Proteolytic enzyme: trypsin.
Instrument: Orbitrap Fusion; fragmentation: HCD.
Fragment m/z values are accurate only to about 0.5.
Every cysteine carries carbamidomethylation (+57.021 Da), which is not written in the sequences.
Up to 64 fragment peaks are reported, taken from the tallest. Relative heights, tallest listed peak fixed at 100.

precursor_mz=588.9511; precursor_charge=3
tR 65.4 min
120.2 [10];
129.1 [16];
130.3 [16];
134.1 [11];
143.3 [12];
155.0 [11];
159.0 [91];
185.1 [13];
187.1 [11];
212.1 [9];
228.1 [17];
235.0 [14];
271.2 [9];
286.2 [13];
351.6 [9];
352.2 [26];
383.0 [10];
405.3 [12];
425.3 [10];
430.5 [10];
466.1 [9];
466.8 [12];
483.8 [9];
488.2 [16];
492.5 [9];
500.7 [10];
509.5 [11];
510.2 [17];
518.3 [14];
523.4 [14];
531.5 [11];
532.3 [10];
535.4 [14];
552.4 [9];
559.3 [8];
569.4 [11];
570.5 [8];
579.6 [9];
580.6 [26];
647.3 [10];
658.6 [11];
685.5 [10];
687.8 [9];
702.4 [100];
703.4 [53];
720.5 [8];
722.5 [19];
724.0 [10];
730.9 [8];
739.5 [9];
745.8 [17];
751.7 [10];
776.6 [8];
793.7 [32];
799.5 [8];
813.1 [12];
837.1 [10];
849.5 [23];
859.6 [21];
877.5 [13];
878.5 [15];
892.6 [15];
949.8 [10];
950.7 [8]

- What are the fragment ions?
  m/z 134.1: y1
m/z 159.0: W immonium
m/z 405.3: b4
m/z 518.3: b5
m/z 647.3: b6
m/z 702.4: y5
m/z 703.4: y5+i
m/z 776.6: b7
m/z 877.5: b8

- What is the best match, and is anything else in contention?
  - LGPHLEETWPREWD (0.98)